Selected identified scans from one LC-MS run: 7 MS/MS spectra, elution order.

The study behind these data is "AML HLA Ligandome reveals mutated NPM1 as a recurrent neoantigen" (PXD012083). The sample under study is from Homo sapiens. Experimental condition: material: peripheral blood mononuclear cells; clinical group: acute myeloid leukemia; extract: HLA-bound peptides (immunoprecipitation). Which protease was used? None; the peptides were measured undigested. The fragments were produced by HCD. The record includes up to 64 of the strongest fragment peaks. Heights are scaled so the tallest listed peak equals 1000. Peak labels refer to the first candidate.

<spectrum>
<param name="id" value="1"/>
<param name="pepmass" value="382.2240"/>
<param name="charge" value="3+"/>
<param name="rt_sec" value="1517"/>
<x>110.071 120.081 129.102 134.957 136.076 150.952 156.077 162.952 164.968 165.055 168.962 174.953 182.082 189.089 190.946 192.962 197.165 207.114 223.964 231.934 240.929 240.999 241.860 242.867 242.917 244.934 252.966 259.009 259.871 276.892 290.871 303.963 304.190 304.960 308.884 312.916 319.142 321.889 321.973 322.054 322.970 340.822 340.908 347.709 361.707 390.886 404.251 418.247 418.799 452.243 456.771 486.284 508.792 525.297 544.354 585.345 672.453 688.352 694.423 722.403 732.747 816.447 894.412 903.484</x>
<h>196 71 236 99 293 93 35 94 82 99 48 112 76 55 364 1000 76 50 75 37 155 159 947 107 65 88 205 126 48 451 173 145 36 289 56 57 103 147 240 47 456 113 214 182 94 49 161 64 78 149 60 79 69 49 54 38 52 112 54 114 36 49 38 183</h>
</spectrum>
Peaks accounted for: 110.071 -> immonium H, 136.076 -> immonium Y, 182.082 -> y1, 319.142 -> y2, 452.243 -> y7++, 508.792 -> y8++, 688.352 -> y5, 816.447 -> y6, 903.484 -> y7
Best match: KISKNRVHY
Certainty: 90%
Formula: C51H85N17O13

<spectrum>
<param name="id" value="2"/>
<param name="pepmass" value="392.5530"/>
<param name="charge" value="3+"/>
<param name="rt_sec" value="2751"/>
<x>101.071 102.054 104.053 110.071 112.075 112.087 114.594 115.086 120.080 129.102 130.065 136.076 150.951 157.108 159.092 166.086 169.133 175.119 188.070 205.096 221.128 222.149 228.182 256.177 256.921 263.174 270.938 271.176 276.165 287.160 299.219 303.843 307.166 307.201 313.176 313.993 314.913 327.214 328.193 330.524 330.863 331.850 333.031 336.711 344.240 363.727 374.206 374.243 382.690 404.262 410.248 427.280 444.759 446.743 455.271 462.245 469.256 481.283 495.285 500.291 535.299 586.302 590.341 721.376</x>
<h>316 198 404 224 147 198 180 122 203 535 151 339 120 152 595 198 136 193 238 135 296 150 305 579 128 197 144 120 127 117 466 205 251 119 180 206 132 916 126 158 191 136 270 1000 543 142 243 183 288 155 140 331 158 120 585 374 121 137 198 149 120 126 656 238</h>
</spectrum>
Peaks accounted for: 101.071 -> immonium Q, 104.053 -> immonium M, 112.087 -> immonium R-NH3, 120.080 -> b2-NH3++, 159.092 -> immonium W, 205.096 -> y1, 228.182 -> a2, 256.177 -> b2, 287.160 -> y4-NH3++, 299.219 -> a3, 327.214 -> b3, 427.280 -> a4, 455.271 -> b4, 462.245 -> y3, 586.302 -> b5, 590.341 -> y4, 721.376 -> y5
Best match: RVAQMKRTW
Certainty: 99%
Formula: C51H86N18O12S

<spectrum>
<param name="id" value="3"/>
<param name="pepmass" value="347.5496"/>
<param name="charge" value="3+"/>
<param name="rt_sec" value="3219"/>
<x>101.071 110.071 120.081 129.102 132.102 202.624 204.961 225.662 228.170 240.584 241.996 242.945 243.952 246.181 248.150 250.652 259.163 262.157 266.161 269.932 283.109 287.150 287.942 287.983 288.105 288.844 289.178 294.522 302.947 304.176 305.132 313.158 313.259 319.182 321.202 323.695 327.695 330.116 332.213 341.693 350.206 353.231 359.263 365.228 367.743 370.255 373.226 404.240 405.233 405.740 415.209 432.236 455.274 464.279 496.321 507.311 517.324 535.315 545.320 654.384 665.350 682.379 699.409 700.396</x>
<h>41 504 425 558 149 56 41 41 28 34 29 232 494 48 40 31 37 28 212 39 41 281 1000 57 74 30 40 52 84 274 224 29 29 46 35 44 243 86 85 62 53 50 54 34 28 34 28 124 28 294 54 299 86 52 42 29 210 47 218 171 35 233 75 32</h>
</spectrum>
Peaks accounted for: 101.071 -> immonium Q, 110.071 -> immonium H, 120.081 -> immonium F, 132.102 -> y1, 287.150 -> b2-NH3, 304.176 -> b2, 341.693 -> b5++, 359.263 -> y3, 365.228 -> HKV internal, 404.240 -> a3, 405.740 -> b6++, 415.209 -> b3-NH3, 432.236 -> b3, 455.274 -> b7++, 496.321 -> y4, 517.324 -> a4, 545.320 -> b4, 654.384 -> a5, 665.350 -> b5-NH3, 682.379 -> b5
Best match: FRQIHKVL
Certainty: 99%
Formula: C49H81N15O10

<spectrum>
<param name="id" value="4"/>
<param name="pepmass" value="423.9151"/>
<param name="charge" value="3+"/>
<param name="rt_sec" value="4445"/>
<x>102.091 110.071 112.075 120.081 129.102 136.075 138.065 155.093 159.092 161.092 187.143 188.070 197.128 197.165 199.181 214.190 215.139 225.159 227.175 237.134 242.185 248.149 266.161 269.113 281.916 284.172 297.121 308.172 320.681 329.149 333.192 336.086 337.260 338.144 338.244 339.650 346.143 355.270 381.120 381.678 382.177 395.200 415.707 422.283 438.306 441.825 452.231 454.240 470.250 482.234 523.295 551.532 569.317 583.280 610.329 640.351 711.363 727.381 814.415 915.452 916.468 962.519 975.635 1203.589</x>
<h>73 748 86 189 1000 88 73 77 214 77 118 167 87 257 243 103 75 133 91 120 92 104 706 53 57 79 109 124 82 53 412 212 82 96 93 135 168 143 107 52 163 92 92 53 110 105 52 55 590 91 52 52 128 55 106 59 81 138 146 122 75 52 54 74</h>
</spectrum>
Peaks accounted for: 110.071 -> immonium H, 159.092 -> immonium W, 214.190 -> a2, 225.159 -> b2-NH3, 242.185 -> b2, 308.172 -> AVH internal, 320.681 -> y5++, 333.192 -> y2, 337.260 -> b3-H2O, 338.244 -> b3-NH3, 355.270 -> b3, 395.200 -> SAVH internal, 438.306 -> b4-H2O, 470.250 -> y3, 569.317 -> y4, 640.351 -> y5, 727.381 -> y6, 814.415 -> y7, 915.452 -> y8
Best match: KLLTSSAVHKW
Certainty: 99%
Formula: C59H96N16O15

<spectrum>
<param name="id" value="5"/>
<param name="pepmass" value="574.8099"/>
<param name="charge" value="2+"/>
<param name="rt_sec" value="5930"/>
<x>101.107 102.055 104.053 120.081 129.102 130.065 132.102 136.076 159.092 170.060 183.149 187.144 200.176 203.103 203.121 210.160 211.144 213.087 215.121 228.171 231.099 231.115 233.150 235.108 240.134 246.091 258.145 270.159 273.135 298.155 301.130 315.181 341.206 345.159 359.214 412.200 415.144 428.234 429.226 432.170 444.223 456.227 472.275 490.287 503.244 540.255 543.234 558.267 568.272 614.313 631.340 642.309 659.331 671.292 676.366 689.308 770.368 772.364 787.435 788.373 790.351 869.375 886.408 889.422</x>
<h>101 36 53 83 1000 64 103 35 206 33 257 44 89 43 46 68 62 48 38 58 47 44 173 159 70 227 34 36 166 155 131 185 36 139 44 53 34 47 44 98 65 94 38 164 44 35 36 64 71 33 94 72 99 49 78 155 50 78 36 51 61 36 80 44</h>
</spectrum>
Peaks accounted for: 101.107 -> a1, 102.055 -> immonium E, 104.053 -> immonium M, 132.102 -> y1, 159.092 -> immonium W, 200.176 -> a2, 210.160 -> b2-H2O, 211.144 -> b2-NH3, 228.171 -> b2, 233.150 -> y2, 345.159 -> VMN internal, 359.214 -> b3, 429.226 -> NWK internal, 432.170 -> MNW internal, 444.223 -> WKE internal, 456.227 -> b4-NH3, 472.275 -> y4-H2O, 490.287 -> y4, 558.267 -> NWKE internal, 631.340 -> a5, 642.309 -> b5-NH3, 659.331 -> b5, 676.366 -> y5, 787.435 -> b6
Best match: KVMNWKETL
Certainty: 99%
Formula: C52H85N13O14S

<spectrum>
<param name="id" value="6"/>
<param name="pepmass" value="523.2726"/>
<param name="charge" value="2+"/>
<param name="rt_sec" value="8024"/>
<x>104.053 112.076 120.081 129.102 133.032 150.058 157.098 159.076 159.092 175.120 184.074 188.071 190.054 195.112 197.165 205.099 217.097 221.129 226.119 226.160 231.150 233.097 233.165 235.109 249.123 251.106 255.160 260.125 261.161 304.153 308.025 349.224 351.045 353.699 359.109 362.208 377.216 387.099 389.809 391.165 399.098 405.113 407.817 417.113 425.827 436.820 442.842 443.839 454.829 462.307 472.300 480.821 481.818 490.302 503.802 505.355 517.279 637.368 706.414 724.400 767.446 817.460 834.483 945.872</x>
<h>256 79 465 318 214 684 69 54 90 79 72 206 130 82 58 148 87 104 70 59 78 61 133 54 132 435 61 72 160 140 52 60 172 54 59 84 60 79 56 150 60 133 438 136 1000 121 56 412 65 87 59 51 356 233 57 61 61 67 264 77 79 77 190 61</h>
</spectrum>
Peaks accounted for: 104.053 -> immonium M, 120.081 -> immonium F, 150.058 -> y1, 233.097 -> y2-H2O, 251.106 -> y2, 260.125 -> SAT internal, 349.224 -> a3, 353.699 -> b6-H2O++, 362.208 -> TFL internal, 377.216 -> b3, 391.165 -> y4-H2O, 462.307 -> a4, 490.302 -> b4, 637.368 -> b5, 724.400 -> b6
Best match: KTFLFSATM
Certainty: 99%
Formula: C49H76N10O13S

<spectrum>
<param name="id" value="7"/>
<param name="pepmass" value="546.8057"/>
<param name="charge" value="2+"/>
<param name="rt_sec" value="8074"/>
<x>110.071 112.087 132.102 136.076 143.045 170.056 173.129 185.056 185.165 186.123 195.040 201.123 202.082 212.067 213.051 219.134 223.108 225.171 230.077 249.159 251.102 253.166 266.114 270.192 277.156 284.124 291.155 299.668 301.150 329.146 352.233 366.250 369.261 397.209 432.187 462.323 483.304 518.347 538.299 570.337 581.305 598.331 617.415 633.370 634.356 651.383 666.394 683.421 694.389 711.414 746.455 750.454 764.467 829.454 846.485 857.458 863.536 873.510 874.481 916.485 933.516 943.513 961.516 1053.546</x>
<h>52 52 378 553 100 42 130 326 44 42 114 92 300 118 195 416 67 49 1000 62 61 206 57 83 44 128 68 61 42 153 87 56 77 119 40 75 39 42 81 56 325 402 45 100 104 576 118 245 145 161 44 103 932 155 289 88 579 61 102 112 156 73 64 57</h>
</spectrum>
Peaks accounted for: 112.087 -> immonium R-NH3, 132.102 -> y1, 136.076 -> immonium Y, 201.123 -> y2-H2O, 202.082 -> a2, 212.067 -> b2-H2O, 213.051 -> b2-NH3, 219.134 -> y2, 223.108 -> YS-CO internal, 230.077 -> b2, 249.159 -> IY-CO internal, 251.102 -> YS internal, 270.192 -> IR internal, 277.156 -> IY internal, 291.155 -> b5-NH3++, 299.668 -> b5++, 301.150 -> a3, 329.146 -> b3, 369.261 -> VIR internal, 483.304 -> NVIR internal, 570.337 -> a5, 581.305 -> b5-NH3, 598.331 -> b5, 633.370 -> y5-H2O, 634.356 -> y5-NH3, 651.383 -> y5, 683.421 -> a6, 694.389 -> b6-NH3, 711.414 -> b6, 746.455 -> y6-H2O, 764.467 -> y6, 846.485 -> a7, 857.458 -> b7-NH3, 863.536 -> y7, 874.481 -> b7, 933.516 -> a8, 961.516 -> b8
Best match: DNVIRIYSL
Certainty: 99%
Formula: C49H81N13O15